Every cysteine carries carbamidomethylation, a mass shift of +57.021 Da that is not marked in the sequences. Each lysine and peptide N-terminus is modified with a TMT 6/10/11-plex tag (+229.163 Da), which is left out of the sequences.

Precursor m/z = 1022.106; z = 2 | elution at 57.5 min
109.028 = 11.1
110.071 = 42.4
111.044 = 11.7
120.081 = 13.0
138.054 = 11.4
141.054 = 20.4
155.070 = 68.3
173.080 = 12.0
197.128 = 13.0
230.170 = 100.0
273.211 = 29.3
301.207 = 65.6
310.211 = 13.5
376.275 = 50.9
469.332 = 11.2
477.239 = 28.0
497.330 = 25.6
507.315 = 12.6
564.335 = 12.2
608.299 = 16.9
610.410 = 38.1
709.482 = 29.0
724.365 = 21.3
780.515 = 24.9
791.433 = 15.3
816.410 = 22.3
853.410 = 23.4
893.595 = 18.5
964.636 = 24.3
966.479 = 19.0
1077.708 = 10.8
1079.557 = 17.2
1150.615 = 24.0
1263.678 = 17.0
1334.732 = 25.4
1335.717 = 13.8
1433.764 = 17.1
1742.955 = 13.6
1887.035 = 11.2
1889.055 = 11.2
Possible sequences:
  APVLVALALIECGMK - 0.99
PTMs: only the fixed ones
Elemental formula: C87[13C]8H165N19[15N]2O23S2
Matched intensity: 63%
Protein: Protein tyrosine phosphatase type IVA 2 (PTP4A2, Q12974)
Protein positions: 108-122
Taxon: Homo sapiens
Order taken from the database: P2-V3
Assigned peaks:
197.128	internal PV
230.170	cleaved tag
273.211	a1
301.207	b1
310.211	internal PVL
376.275	y1
469.332	a3
497.330	b3
507.315	y2
564.335	y3
610.410	b4
709.482	b5
724.365	y4
780.515	b6
853.410	y5
893.595	b7
964.636	b8
966.479	y6
1077.708	b9
1150.615	y8
1263.678	y9
1334.732	y10

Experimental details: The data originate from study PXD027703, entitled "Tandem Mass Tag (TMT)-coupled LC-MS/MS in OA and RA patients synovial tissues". The specimen is from Homo sapiens. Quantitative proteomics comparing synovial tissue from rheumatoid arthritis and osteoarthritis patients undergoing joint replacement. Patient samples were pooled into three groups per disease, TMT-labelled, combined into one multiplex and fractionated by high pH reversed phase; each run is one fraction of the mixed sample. Recorded for this sample: run type: fraction series; material: synovial tissue; mixed groups: rheumatoid arthritis pools and osteoarthritis pools; extract: high pH reversed-phase peptide fraction. Protease: trypsin. Mass spectrometer Q Exactive, fragmentation HCD.